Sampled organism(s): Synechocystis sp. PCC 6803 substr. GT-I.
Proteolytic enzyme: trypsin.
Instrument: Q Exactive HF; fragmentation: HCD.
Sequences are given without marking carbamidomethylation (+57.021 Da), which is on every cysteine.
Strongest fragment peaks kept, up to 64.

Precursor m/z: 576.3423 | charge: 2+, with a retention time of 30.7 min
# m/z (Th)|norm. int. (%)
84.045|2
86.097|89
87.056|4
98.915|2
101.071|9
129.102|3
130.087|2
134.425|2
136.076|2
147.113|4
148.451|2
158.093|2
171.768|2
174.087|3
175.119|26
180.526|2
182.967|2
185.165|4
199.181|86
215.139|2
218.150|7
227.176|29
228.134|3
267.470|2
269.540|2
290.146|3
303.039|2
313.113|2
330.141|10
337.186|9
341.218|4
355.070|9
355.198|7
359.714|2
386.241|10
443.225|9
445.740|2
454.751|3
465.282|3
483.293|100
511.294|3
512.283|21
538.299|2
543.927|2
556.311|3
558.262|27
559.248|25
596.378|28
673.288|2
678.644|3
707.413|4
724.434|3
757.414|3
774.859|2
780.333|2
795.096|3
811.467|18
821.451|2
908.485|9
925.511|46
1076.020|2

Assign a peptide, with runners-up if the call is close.
LINSQLPPAAK
Confidence: very high

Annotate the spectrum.
84.05 imm Q-NH3, 86.10 imm L/I, 87.06 imm N, 101.07 imm Q, 129.10 y1-H2O, 130.09 y1-NH3, 147.11 y1, 199.18 a2, 218.15 y2, 227.18 b2, 228.13 internal IN, 330.14 internal NSQ, 337.19 internal PPAA, 341.22 b3, 386.24 y4, 443.23 internal INSQ, 483.29 y5, 511.29 y10-NH3(2+), 538.30 b5-H2O, 556.31 b5, 596.38 y6, 707.41 y7-NH3, 724.43 y7, 811.47 y8, 908.49 y9-NH3, 925.51 y9

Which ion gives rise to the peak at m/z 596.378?
The ion at m/z 596.378 is y6, corresponding to the last 6 residues (LPPAAK), charge 1+.

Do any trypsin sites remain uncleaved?
No.

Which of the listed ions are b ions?
b2, b3 and b5.